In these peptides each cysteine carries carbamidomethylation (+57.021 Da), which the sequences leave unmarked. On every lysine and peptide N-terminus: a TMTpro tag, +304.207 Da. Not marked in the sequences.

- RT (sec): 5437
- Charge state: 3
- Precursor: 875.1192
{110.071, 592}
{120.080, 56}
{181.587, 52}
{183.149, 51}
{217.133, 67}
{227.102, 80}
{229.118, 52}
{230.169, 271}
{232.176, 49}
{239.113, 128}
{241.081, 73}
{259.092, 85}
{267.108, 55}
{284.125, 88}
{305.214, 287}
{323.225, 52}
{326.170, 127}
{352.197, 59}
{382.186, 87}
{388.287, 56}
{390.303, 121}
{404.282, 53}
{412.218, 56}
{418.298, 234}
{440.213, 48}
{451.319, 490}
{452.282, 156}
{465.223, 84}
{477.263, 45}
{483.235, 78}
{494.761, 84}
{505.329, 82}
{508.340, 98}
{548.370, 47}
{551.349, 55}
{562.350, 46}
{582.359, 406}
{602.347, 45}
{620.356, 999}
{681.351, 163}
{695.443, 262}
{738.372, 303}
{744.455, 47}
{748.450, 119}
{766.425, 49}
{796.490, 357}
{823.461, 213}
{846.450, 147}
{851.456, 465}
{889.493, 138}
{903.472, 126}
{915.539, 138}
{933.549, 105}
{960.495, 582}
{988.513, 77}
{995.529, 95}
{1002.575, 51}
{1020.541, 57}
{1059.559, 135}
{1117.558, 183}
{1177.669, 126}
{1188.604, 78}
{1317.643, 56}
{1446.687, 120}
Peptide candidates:
1) LSDPEGGVEEEPFHTIMK (90%)
Mods: only the fixed ones
Chemical formula: C104[13C]14H185N23[15N]4O37S
Precursor error: -5.3 ppm
Explained intensity: 65%
Taxon: Mus musculus
What each peak is: imm H = 110.071; imm F = 120.080; int(PE) = 227.102; int(VE) = 229.118; int(HT) = 239.113; int(EE-H2O) = 241.081; int(EE) = 259.092; int(PEG) = 284.125; intact tag = 305.214; int(HTI) = 352.197; int(PFH) = 382.186; a1 = 390.303; b1 = 418.298; int(PEGGV) = 440.213; y1 = 451.319; int(PFHT) = 483.235; b2 = 505.329; y2 = 582.359; b3-H2O = 602.347; b3 = 620.356; y3 = 695.443; y4 = 796.490; b5 = 846.450; b6 = 903.472; y5-H2O = 915.539; y5 = 933.549; b7 = 960.495; b8 = 1059.559; y7 = 1177.669; b9 = 1188.604; b10 = 1317.643; b11 = 1446.687

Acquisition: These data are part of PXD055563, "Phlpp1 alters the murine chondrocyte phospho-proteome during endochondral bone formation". The specimen is from Mus musculus. The sample: material: chondrocytes; extract: total protein (unenriched); fraction: 09. Protein cleavage by trypsin. Spectrometer: Orbitrap Fusion Lumos.